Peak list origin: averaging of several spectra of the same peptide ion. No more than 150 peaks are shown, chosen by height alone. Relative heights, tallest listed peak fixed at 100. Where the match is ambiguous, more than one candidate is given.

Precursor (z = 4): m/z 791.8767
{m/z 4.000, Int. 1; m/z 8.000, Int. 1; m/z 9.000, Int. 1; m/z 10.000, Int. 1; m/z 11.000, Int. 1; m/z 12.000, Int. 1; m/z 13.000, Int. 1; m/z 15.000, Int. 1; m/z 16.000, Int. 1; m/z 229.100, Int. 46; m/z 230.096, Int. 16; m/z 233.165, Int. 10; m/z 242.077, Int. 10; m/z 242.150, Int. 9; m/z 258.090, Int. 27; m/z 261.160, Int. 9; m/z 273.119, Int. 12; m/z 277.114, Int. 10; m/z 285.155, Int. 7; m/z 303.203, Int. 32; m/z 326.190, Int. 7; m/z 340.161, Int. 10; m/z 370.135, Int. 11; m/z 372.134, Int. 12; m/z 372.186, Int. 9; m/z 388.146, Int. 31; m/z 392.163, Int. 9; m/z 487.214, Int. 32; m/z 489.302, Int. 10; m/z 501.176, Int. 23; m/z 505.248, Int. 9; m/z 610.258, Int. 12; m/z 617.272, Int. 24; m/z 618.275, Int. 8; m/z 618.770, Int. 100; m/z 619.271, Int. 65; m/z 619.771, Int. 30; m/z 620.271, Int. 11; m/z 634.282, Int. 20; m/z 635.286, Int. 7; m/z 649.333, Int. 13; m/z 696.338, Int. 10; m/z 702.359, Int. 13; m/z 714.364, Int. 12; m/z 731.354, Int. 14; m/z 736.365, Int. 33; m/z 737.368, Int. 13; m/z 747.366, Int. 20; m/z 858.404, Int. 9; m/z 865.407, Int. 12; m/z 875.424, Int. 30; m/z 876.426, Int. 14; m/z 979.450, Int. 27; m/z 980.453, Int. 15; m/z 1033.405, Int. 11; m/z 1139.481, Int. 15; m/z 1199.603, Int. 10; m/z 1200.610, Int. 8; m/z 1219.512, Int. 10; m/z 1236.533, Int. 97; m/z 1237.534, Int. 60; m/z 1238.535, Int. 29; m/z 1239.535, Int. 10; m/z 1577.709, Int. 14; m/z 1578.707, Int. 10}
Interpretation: DSGQVFLQPLNPQYPMIPC(+57.02)NESC(+57.02)SVVGK
Estimated probability: 99%
Formula: C137H214N36O44S3; Calculated monoisotopic mass: 3163.4777 Da; Explained intensity: 93%; Cleavages seen: 15 of 27
Marked peaks: 229.100 -> internal PM, 230.096 -> internal PC(+57.02)-CO, 233.165 -> internal FL-CO, 242.077 -> b3-H2O, 242.150 -> internal LQ, 258.090 -> internal PC(+57.02), 261.160 -> internal FL, 273.119 -> internal SGQ, 285.155 -> internal GQV, 303.203 -> y3, 340.161 -> internal NPQ, 370.135 -> b4-H2O, 372.134 -> internal PC(+57.02)N, 372.186 -> internal SGQV, 388.146 -> b4, 392.163 -> internal YPM, 487.214 -> b5, 489.302 -> y5, 501.176 -> internal PC(+57.02)NE, 505.248 -> internal YPMI, 610.258 -> y11-NH3 2+, 617.272 -> internal PQYPM, 618.275 -> internal PQYPM 13C, 618.770 -> y11 2+, 619.271 -> y11 2+ 13C, 619.771 -> y11 2+ 13C2, 620.271 -> y11 2+ 13C3, 634.282 -> b6, 635.286 -> b6 13C, 649.333 -> y6, 736.365 -> y7, 737.368 -> y7 13C, 747.366 -> b7, 858.404 -> b8-NH3, 865.407 -> y8, 875.424 -> b8, 876.426 -> b8 13C, 979.450 -> y9, 980.453 -> y9 13C, 1139.481 -> y10, 1199.603 -> b11, 1200.610 -> b11 13C, 1219.512 -> y11-NH3, 1236.533 -> y11, 1237.534 -> y11 13C, 1238.535 -> y11 13C2, 1239.535 -> y11 13C3, 1577.709 -> y14, 1578.707 -> y14 13C

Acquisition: Sample origin: Escherichia coli. Fragmentation | HCD.